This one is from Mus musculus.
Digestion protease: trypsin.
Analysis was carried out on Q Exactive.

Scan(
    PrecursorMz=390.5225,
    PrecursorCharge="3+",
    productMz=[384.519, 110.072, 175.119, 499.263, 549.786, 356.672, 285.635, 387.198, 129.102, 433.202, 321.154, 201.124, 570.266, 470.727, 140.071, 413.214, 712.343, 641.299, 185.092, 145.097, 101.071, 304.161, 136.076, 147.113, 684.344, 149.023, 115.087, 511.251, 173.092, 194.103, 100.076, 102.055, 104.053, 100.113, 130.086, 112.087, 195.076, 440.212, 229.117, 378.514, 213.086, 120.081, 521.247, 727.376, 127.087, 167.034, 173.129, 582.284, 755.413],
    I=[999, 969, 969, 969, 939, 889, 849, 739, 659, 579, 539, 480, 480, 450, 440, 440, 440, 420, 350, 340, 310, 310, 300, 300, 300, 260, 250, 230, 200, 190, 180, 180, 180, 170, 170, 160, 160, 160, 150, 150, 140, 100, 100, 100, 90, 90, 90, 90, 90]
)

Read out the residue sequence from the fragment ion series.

The precursor m/z of 390.5225 at charge 3+ translates to a neutral mass of 1168.546 Da.

y series, C-terminal end first, starting from the mass of water plus a proton (19.018):
y1 175.119: +156.101 = R
y2 304.161: +129.042 = E
y3 433.202: +129.041 = E
y4 570.266: +137.064 = H
y5 641.299: +71.033 = A
y6 712.343: +71.044 = A
Last y ion to MH+: 457.21 = a gap that this step does not resolve

Result: [457.21 Da]AAHEER, incomplete where a mass is shown.

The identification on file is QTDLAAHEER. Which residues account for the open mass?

QTDL weighs 457.217, for the gap of 457.21.
Whole peptide: calculated 1168.547 Da, measured 1168.546.

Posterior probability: 99%
Peak identities: 384.519 parent-H2O 3+, 110.072 immonium H, 175.119 y1, 356.672 y6 2+, 285.635 y4 2+, 433.202 y3, 321.154 y5 2+, 201.124 internal DL-CO, 570.266 y4, 470.727 y8 2+, 413.214 y7 2+, 712.343 y6, 641.299 y5, 101.071 a1, 304.161 y2, 511.251 b5-H2O, 102.055 immonium E, 112.087 immonium R-NH3, 440.212 b4-H2O, 229.117 internal DL, 213.086 b2-NH3, 521.247 y9 2+, 582.284 b6-H2O